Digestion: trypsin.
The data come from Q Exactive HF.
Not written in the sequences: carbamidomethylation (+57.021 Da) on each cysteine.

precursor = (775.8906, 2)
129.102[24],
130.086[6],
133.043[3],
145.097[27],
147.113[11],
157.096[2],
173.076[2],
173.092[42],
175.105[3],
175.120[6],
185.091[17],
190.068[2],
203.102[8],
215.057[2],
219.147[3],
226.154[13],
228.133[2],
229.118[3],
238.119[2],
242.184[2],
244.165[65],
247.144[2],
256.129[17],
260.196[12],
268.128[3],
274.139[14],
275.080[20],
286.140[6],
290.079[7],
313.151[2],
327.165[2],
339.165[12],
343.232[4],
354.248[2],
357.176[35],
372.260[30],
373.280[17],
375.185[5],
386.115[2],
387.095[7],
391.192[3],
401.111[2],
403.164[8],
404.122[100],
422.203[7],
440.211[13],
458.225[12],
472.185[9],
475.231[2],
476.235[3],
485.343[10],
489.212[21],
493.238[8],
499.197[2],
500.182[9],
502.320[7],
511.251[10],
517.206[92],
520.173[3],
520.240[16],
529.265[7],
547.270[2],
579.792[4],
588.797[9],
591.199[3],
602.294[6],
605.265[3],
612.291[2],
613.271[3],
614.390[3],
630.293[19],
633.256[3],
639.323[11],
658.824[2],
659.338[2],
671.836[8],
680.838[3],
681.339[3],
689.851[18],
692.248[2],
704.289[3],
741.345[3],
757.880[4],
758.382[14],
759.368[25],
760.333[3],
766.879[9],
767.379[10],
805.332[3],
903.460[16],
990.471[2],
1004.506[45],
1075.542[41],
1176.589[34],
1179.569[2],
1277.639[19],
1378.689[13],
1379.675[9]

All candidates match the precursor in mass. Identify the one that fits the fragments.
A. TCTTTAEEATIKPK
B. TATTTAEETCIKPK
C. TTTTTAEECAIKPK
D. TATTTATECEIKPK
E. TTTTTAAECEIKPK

TATTTATECEIKPK, choice D. Ion matches (b and y): 4 for A, 17 for B, 5 for C, 19 for D and 7 for E.

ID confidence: almost certain, 99%
Explained peaks:
mz,ion
129.102,y1-18
130.086,y1-17
133.043,imm C(cam)
145.097,a2
147.113,y1
173.092,b2
185.091,int. TT-18
203.102,int. TT
226.154,y2-18
242.184,int. IK
244.165,y2
256.129,b3-18
274.139,b3
290.079,int. EC
354.248,y3-18
357.176,b4-18
372.260,y3
375.185,b4
403.164,int. CEI
458.225,b5-18
476.235,b5
485.343,y4
520.173,int. TECE
529.265,b6-18
547.270,b6
579.792,y10-18(2+)
588.797,y10(2+)
614.390,y5
639.323,y11(2+)
680.838,y12-18(2+)
681.339,y12-17(2+)
689.851,y12(2+)
766.879,parent-18(2+)
767.379,parent-17(2+)
903.460,y7
1004.506,y8
1075.542,y9
1176.589,y10
1277.639,y11
1378.689,y12